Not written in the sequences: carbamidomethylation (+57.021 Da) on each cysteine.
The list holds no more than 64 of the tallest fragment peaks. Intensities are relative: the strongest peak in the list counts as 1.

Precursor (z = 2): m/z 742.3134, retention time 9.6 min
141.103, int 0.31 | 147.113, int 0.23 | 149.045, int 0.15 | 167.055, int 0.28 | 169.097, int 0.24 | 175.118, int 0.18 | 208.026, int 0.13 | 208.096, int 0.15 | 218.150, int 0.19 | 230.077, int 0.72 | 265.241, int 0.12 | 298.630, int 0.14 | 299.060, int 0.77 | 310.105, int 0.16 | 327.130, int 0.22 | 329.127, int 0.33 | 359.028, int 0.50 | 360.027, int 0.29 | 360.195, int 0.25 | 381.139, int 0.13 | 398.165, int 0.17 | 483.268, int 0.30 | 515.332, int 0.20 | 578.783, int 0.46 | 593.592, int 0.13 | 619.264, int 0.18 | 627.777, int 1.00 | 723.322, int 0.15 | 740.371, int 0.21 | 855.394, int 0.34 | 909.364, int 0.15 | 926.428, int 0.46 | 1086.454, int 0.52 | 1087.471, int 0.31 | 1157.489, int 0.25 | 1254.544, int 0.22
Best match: DNPACADQEHQAK (99%)
Chemical formula: C58H90N20O24S; Monoisotopic mass: 1482.6158 Da; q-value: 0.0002; Observed mass: 1482.612 Da; Residues whose order the peaks leave open: D1-N2, Q8-E9, H10-Q11
Peaks accounted for: 141.103 internal PA-CO, 147.113 y1, 169.097 internal PA, 218.150 y2, 230.077 b2, 310.105 b3-NH3, 327.130 b3, 329.127 internal PAC, 381.139 b4-NH3, 398.165 b4, 483.268 y4, 619.264 y11-NH3++, 627.777 y11++, 740.371 y6, 855.394 y7, 926.428 y8, 1086.454 y9, 1157.489 y10, 1254.544 y11

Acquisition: Enzyme: trypsin. For these measurements the instrument was Q Exactive and fragmentation was done by HCD.